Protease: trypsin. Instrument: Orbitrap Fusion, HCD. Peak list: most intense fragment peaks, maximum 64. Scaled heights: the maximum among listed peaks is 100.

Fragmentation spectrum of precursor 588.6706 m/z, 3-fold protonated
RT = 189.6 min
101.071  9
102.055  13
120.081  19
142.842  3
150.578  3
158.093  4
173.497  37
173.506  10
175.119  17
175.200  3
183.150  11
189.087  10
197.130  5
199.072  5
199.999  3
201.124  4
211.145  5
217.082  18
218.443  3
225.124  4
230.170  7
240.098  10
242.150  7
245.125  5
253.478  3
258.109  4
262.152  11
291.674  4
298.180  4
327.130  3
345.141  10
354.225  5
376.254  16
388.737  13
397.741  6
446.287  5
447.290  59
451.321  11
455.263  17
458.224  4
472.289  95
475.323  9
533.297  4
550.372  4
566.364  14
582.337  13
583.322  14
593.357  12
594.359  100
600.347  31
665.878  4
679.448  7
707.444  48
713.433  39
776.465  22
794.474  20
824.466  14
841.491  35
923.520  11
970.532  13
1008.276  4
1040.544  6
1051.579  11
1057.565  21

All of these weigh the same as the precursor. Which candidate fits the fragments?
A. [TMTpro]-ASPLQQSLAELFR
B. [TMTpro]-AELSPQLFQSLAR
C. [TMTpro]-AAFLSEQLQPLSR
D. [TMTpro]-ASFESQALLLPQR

Option C, [TMTpro]-AAFLSEQLQPLSR. Matched b and y ions: 2 for A, 2 for B, 15 for C and 2 for D.

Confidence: 99%
Fragment ions: 594.359 b3 | 472.289 y4 | 447.290 b2 | 707.444 b4 | 713.433 y6 | 841.491 y7 | 600.347 y5 | 776.465 b5-H2O | 1057.565 y9 | 794.474 b5 | 120.081 Imm-F | 217.082 internal SE | 175.119 y1 | 455.263 y4-NH3 | 376.254 b1 | 824.466 y7-NH3 | 583.322 y5-NH3 | 566.364 a3 | 102.055 Imm-E | 970.532 y8 | 582.337 y5-H2O | 923.520 b6 | 262.152 y2 | 1051.579 b7 | 183.150 internal PL-CO | 240.098 internal EQ-H2O | 189.087 internal SE-CO | 345.141 internal SEQ | 101.071 Imm-Q | 242.150 internal QL | 679.448 a4 | 1040.544 y9-NH3 | 245.125 y2-NH3 | 211.145 internal PL | 199.072 internal SE-H2O | 258.109 internal EQ | 298.180 internal PLS | 201.124 internal LS | 458.224 internal LSEQ | 291.674 y5-H2O(2+) | 158.093 y1-NH3 | 327.130 internal SEQ-H2O